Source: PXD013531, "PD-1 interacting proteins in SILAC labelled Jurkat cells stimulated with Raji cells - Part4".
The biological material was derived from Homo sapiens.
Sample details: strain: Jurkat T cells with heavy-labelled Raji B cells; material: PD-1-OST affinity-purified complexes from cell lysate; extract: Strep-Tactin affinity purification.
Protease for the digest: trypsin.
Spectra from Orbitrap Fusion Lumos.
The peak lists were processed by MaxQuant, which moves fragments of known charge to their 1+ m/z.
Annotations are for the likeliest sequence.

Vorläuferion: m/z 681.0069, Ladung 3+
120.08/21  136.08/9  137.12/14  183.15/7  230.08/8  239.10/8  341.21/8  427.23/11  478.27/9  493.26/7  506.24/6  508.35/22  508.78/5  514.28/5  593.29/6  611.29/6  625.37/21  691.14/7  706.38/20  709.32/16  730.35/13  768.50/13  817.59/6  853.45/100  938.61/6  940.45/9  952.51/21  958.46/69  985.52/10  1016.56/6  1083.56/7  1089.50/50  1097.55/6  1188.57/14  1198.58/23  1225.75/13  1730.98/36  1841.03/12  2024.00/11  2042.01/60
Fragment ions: 341.21 -> y2, 478.27 -> y3, 593.29 -> y4, 706.38 -> y5, 853.45 -> y6, 427.23 -> y6(2+), 952.51 -> y7, 1083.56 -> y8, 1198.58 -> y9, 514.28 -> b4, 730.35 -> b6, 958.46 -> b8, 1089.50 -> b9, 1188.57 -> b10, 137.12 -> y1-18, 611.29 -> b5-18, 940.45 -> b8-18, 120.08 -> F immonium, 136.08 -> Y immonium
Peptide: K[Label:13C(6)15N(2)]YDVDTLDMVFLDHWK[Label:13C(6)15N(2)] [99%]
Modified residues: a heavy SILAC label on K1 and a heavy SILAC label on K16; Formula: C82[13C]12H137N17[15N]4O27S; Calculated monoisotopic mass: 2039.9997 Da; Precursor error: -0.4 ppm; Explained intensity: 59%; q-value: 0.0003; Protein's organism: Homo sapiens; Stretches of unproven order: K1-V4, D5-T6, W15-K16